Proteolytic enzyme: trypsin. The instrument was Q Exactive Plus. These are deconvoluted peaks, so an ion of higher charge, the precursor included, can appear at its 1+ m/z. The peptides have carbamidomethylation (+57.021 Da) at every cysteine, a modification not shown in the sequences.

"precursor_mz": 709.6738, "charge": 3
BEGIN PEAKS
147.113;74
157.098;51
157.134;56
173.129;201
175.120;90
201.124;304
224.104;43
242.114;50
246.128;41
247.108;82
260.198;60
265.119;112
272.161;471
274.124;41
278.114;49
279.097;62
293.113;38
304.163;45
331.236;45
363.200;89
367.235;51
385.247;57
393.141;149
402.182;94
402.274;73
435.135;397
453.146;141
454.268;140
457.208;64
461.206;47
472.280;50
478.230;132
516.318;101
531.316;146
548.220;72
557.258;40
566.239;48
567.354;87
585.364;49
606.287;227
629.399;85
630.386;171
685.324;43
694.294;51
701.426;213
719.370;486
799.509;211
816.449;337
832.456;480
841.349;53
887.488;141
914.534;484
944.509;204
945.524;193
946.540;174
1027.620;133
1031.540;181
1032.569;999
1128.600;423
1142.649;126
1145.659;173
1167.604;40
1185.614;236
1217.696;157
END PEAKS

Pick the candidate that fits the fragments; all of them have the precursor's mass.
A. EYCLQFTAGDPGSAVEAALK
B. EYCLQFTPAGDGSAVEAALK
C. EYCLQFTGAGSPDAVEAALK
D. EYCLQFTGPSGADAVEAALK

Choice D, EYCLQFTGPSGADAVEAALK. A count of matched b and y ions gives 13 for A, 13 for B, 15 for C and 17 for D.

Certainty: 99%
Peak identities: {"y12": 1128.600, "b3-H2O": 435.135, "y8": 816.449, "y13": 1185.614, "y7": 701.426, "y10": 944.509, "y11": 1031.540, "y6": 630.386, "y5": 531.316, "y9": 887.488, "b3": 453.146, "a2": 265.119, "CLQ internal": 402.182, "y1": 147.113, "y4": 402.274, "b4-H2O": 548.220, "y2": 260.198, "y4-NH3": 385.247, "b6": 841.349, "b5": 694.294, "GPS internal": 242.114, "y3": 331.236, "GPS-H2O internal": 224.104, "y13-H2O": 1167.604, "b2": 293.113}